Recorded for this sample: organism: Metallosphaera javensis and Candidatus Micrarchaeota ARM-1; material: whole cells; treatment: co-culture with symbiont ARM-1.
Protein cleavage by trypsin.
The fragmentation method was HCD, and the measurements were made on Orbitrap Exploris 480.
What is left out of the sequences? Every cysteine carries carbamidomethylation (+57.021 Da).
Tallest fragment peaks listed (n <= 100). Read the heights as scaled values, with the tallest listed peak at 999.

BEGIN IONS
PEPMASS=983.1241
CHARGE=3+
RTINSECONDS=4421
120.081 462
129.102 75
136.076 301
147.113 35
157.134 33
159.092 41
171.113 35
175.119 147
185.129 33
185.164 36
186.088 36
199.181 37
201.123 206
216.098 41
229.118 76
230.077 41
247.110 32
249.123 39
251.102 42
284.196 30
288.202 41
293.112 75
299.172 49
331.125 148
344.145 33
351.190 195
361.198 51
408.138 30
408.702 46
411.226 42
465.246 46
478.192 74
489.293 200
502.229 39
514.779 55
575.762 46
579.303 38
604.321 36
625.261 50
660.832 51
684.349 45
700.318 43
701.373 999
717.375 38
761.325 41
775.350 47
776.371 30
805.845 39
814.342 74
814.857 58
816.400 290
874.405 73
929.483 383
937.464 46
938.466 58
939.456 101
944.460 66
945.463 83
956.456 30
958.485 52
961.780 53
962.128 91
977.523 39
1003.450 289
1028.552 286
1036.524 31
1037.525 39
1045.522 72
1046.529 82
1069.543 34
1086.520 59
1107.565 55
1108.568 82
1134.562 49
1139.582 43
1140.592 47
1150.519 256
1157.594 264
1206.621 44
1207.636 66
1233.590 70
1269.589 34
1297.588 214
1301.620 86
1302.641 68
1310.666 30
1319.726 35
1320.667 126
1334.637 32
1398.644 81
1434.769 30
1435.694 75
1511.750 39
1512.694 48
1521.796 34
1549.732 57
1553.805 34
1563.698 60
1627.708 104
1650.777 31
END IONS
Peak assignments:
120.081,Imm-F
129.102,y1-18
136.076,Imm-Y
147.113,y1
159.092,Imm-W
201.123,a2
216.098,int. TN
229.118,b2
230.077,int. ND
249.123,int. FT
331.125,int. TND
344.145,b3
351.190,y5^2
408.702,y6^2
465.246,y7^2
489.293,y3
502.229,b8^2
514.779,y8^2
575.762,b9^2
579.303,y9^2
604.321,y4
660.832,y10^2
684.349,y5-17
701.373,y5
761.325,b6
775.350,y12^2
805.845,b13-17^2
814.342,b13^2
816.400,y6
874.405,b7
929.483,y7
939.456,b8-64
1003.450,b8
1028.552,y8
1139.582,y9-18
1140.592,y9-18 isotope
1150.519,b9
1157.594,y9
1297.588,b10
1302.641,y10-18
1320.667,y10
1398.644,b11
1435.694,y11
1512.694,b12
1549.732,y12
1627.708,b13
1650.777,y13
Hits:
1. DLDM[+15.9949]NRLEFFTNDYEVLDPDK[+27.9949]WK (0.85)
Chemical formula: C132H191N31O44S | Theoretical neutral mass: 2946.3382 Da | Precursor mass error: +4.2 ppm | Matched intensity: 70% | Measured neutral mass: 2946.350 Da | Stretches of unproven order: D1-L2, M4-R6, K21-W22